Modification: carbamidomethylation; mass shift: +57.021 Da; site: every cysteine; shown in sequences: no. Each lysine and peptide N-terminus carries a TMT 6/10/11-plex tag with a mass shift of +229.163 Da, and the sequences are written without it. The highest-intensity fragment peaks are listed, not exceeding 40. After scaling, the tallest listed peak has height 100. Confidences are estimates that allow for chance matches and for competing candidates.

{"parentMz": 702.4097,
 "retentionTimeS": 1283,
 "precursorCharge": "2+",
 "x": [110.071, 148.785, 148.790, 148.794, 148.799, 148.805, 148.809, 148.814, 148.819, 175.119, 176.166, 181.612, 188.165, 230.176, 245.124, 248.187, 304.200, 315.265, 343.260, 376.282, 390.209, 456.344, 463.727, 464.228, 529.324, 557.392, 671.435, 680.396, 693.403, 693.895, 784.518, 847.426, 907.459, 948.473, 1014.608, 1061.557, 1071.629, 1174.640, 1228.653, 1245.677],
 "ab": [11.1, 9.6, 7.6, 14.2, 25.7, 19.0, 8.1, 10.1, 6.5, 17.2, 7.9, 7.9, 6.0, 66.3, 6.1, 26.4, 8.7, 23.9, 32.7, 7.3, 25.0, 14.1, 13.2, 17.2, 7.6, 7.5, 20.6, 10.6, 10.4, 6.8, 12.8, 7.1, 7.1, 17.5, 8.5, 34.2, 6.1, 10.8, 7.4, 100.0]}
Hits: {"IITNLTEGASR": 0.99}
Elemental formula: C57[13C]4H107N16[15N]O20
Share of listed intensity explained: 38%
Bonds covered: 8 of 10
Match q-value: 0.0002
Species: Escherichia coli
Residues the ladder does not order: T6-E7, A9-S10
Peak assignments: 175.119: y1; 390.209: y4; 847.426: y8; 948.473: y9; 1061.557: y10; 343.260: b1; 456.344: b2; 557.392: b3; 671.435: b4; 784.518: b5; 1014.608: b7; 1071.629: b8; 245.124: y2-NH3; 315.265: a1; 693.403: precursor-H2O++; 693.895: precursor-NH3++

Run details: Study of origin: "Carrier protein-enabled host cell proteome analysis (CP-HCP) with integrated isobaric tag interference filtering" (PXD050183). The sample material stems from Escherichia coli. Experimental condition: strain: DH5-alpha; material: cell lysate digest; medium: LB broth. Proteolysis was carried out with trypsin. Instrument = Orbitrap Fusion; fragmentation = HCD.